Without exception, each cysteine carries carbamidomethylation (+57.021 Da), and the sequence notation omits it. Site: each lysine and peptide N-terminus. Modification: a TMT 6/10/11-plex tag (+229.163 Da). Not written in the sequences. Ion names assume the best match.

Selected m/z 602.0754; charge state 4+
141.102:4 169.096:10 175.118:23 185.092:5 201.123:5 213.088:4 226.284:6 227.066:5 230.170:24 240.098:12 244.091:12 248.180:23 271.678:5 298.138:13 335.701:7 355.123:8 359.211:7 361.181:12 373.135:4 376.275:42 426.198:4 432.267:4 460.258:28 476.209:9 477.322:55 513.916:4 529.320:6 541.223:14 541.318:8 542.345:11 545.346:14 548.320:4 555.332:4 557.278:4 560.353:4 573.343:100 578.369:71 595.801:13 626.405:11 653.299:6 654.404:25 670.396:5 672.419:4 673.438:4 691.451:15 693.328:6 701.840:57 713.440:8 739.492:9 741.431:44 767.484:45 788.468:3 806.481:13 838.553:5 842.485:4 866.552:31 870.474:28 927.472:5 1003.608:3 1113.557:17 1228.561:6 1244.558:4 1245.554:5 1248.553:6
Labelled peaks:
175.118 y1 +R
361.181 y3 +AD
476.209 y4 +D
595.801 y8^2+
701.840 y10^2+ +PD
513.916 y11^3+ +H
541.318 b3 +Q(-17.03)LS
654.404 b4 +I
767.484 b5 +L
866.552 b6 +V
1003.608 b7 +H
693.328 y10-NH3^2+
626.405 a4
739.492 a5
838.553 a6
927.472 internal PDKNQD
230.170 cleaved tag
First choice: Q(-17.03)LSILVHPDKNQDDADR [likely, 70%]
Neutral mass: 2404.272 Da

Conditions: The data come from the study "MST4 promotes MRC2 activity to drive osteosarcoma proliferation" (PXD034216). The material is from Homo sapiens. Sample conditions: strain: SaOS-2; material: osteosarcoma cells; tmt mix: MST4 overexpression and empty vector control, three replicates each. Protease: trypsin. Precursors were fragmented using HCD; instrument: Orbitrap Fusion.